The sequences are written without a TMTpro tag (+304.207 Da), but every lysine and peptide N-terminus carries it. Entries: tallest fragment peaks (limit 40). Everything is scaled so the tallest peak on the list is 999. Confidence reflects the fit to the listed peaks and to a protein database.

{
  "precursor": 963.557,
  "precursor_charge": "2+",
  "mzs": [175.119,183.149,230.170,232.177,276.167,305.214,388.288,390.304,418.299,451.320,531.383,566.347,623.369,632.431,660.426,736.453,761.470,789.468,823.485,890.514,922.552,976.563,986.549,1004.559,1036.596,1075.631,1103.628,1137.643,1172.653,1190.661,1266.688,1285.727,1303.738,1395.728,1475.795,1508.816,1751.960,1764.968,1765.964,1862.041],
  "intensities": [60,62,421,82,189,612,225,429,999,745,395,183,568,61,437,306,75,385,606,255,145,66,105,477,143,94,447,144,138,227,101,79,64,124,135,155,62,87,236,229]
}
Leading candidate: ILEETNVSLGDK (prob. 0.99)
Modified residues: only the fixed ones
Chemical formula: C72[13C]14H146N16[15N]4O28
Calculated monoisotopic mass: 1925.0967 Da
Explained intensity: 84%
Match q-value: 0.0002
Protein: Transport and Golgi organization protein 1 homolog (Mia3, Q8BI84)
Position in protein: 1298-1309
Organism: Mus musculus
Measured neutral mass: 1925.099 Da
Residues the ladder does not order: none
Assignments: b1 (418.299) | y1 (451.320) | intact tag (305.214) | y5 (823.485) | y3 (623.369) | b6 (1004.559) | b7 (1103.628) | b3 (660.426) | a1 (390.304) | b2 (531.383) | b4 (789.468) | y4 (736.453) | b5 (890.514) | b8 (1190.661) | y2 (566.347) | y11 (1508.816) | y6 (922.552) | y8 (1137.643) | y7 (1036.596) | b8-H2O (1172.653) | b11 (1475.795) | y10 (1395.728) | b6-H2O (986.549) | y9 (1266.688) | a7 (1075.631) | b9-H2O (1285.727) | a4 (761.470) | a6 (976.563) | b9 (1303.738) | a3 (632.431)

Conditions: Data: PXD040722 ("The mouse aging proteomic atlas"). Sample origin: Mus musculus. Sample conditions: strain: C57BL/6J; genotype: wild type; mixed in run: ages 6, 15, 24 and 30 months. Peptides were produced with trypsin as the protease. Mass spectrometer used: Orbitrap Fusion Lumos.